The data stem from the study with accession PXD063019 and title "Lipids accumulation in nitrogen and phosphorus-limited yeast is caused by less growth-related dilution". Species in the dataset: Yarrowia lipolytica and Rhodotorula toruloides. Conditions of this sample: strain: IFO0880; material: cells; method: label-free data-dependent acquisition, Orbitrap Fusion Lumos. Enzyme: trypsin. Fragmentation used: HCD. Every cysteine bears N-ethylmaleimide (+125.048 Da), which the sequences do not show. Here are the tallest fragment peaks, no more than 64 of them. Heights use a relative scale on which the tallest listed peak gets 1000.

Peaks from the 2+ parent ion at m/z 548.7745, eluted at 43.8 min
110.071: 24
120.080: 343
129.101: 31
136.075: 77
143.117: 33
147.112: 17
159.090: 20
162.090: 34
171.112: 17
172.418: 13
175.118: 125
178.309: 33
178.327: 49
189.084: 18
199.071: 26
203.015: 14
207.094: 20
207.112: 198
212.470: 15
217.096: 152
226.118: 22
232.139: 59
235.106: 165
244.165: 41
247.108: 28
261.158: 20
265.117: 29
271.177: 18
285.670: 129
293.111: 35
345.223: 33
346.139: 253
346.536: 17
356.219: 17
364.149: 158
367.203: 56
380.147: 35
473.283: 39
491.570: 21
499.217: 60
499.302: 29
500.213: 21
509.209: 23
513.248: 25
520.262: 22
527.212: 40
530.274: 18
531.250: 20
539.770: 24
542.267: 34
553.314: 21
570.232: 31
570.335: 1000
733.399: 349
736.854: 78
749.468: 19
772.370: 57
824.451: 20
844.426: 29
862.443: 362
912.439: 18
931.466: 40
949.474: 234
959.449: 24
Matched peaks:
  175.118 y1
  232.139 y2
  345.223 y3
  473.283 y4
  570.335 y5
  285.670 y5^2
  733.399 y6
  367.203 y6^2
  862.443 y7
  949.474 y8
  235.106 b2
  364.149 b3
  527.212 b4
  553.314 y5-NH3
  844.426 y7-H2O
  931.466 y8-H2O
  217.096 b2-H2O
  346.139 b3-H2O
  509.209 b4-H2O
  207.112 a2
  499.217 a4
  539.770 precursor-H2O^2
  143.117 int(LG-CO)
  171.112 int(LG)
  226.118 int(PQ)
  265.117 int(EY-CO)
  293.111 int(EY)
  380.147 int(SEY)
  120.080 imm(F)
  136.075 imm(Y)
What it could be: {"FSEYPQLGR": "very strong, 99%"}
PTMs: none
Monoisotopic mass: 1095.5349 Da